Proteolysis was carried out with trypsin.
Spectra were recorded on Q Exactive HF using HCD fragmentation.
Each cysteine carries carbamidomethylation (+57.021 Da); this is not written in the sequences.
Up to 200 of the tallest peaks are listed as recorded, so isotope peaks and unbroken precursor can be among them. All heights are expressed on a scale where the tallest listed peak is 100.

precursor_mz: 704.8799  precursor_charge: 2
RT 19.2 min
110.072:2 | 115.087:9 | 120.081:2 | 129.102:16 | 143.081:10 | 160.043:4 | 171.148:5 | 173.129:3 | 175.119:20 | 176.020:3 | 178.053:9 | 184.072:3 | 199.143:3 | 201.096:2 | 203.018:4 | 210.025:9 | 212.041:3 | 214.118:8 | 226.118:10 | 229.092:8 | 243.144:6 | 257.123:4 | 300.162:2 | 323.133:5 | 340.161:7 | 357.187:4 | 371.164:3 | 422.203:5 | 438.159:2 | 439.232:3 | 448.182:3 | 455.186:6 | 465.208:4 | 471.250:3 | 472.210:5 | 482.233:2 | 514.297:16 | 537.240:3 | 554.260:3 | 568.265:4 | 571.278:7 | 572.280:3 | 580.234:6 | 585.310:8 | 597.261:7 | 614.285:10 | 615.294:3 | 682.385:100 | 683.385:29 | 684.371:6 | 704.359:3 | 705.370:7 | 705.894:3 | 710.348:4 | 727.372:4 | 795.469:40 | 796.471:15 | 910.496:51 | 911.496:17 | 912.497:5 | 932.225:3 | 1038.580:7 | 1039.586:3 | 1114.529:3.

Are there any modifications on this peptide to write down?
Yep: carbamylation on the N-terminus.

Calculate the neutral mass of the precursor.
Taking the proton mass 1.00728 off the m/z and then multiplying by 2 gives 1407.745 Da.

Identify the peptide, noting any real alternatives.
{"(carb)-VNNKDLPAPIER": 0.90}

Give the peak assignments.
| m/z | ion |
|---|---|
| 682.385 | y6 |
| 910.496 | y8 |
| 795.469 | y7 |
| 683.385 | y6 13C |
| 175.119 | y1 |
| 911.496 | y8 13C |
| 514.297 | y4 |
| 796.471 | y7 13C |
| 143.081 | b1 |
| 614.285 | b5 |
| 115.087 | a1 |
| 229.092 | int. NN |
| 1038.580 | y9 |
| 597.261 | b5-NH3 |
| 243.144 | int. NK |
| 472.210 | int. NNKD |
| 912.497 | y8 13C2 |
| 727.372 | b6 |
| 710.348 | b6-NH3 |
| 257.123 | b2 |
| 357.187 | int. NNK |
| 615.294 | b5 13C |
| 371.164 | b3 |
| 1039.586 | y9 13C |
| 439.232 | b8-H2O++ |
| 482.233 | b4-NH3 |
| 201.096 | int. NN-CO |

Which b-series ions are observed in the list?
b1, b2, b3, b5 and b6.

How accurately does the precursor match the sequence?
Theoretical m/z = 704.8808, thus error = -1.3 ppm.